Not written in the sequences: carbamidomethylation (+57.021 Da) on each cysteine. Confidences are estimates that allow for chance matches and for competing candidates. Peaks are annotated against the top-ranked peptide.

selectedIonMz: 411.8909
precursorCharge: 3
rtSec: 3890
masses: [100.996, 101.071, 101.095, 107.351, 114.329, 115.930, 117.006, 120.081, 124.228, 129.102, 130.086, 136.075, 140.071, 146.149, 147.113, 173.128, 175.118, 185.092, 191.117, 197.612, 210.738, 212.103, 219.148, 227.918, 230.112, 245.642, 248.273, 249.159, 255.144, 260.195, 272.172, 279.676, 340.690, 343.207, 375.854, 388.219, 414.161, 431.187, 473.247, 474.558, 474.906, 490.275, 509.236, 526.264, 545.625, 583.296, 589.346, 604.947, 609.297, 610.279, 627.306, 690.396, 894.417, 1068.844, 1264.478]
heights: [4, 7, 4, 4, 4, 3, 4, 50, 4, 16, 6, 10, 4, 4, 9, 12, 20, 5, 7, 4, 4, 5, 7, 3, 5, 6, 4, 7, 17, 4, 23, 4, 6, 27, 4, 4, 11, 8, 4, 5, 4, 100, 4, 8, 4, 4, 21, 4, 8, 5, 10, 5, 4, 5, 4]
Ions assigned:
- 175.118: y1
- 272.172: y2
- 343.207: y3
- 490.275: y4
- 245.642: y4(2+)
- 589.346: y5
- 690.396: y6
- 230.112: b2
- 431.187: b5
- 255.144: y2-NH3
- 473.247: y4-NH3
- 212.103: b2-H2O
- 414.161: b5-NH3
- 526.264: b6-H2O
- 627.306: b7-H2O
- 101.071: a1
- 120.081: F immonium
Peptide candidates: {"QTSGGLTVFAPR": 0.99}
PTMs: none; Molecular formula: C54H88N16O17; Monoisotopic mass: 1232.6513 Da; Precursor error: -0.4 ppm; Bonds covered: 8 of 11; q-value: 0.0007; Residues whose order the peaks leave open: Q1-T2, S3-G5

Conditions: This sample is of Marchantia polymorpha origin. The sample: run type: fraction series; material: thallus with rhizoids; pooled conditions: Tak-1, Tak-2, Mpfer-1, Mpmri-1; extract: strong cation exchange fractionation; fraction: SCX fraction 7. The digest was prepared with trypsin. For these measurements the instrument was Q Exactive Plus and fragmentation was done by HCD.